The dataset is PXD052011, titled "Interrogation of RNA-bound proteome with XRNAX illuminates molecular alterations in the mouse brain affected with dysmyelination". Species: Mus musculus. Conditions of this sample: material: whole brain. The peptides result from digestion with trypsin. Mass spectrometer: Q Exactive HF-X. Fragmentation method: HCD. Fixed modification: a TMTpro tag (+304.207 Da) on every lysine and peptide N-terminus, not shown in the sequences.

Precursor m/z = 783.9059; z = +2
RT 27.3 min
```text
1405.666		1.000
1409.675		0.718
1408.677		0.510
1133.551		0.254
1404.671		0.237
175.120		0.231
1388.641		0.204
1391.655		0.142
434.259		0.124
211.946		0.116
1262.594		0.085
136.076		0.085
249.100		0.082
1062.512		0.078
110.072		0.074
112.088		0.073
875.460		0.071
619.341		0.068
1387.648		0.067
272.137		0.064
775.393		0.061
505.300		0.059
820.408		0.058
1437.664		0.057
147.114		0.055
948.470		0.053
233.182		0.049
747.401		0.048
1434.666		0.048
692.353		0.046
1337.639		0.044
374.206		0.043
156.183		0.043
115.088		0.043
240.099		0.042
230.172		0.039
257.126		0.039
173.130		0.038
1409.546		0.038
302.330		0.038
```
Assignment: EANQQQQFNR
How sure: almost certain, 99%
Theoretical neutral mass: 1565.7871 Da
Error: +6.5 ppm
Intensity explained: 25%
Backbone bonds with an ion: 6 of 9
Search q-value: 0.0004
Organism: Mus musculus
Measured neutral mass: 1565.797 Da
Order not shown by the fragments: Q6-N9
Peak assignments: [(1133.551, "y9"), (175.120, "y1"), (434.259, "b1"), (1062.512, "y8"), (112.088, "imm R-NH3"), (875.460, "b5"), (619.341, "b3"), (272.137, "y2-NH3"), (775.393, "parent-NH3++"), (505.300, "b2"), (820.408, "y6"), (948.470, "y7"), (747.401, "b4"), (692.353, "y5")]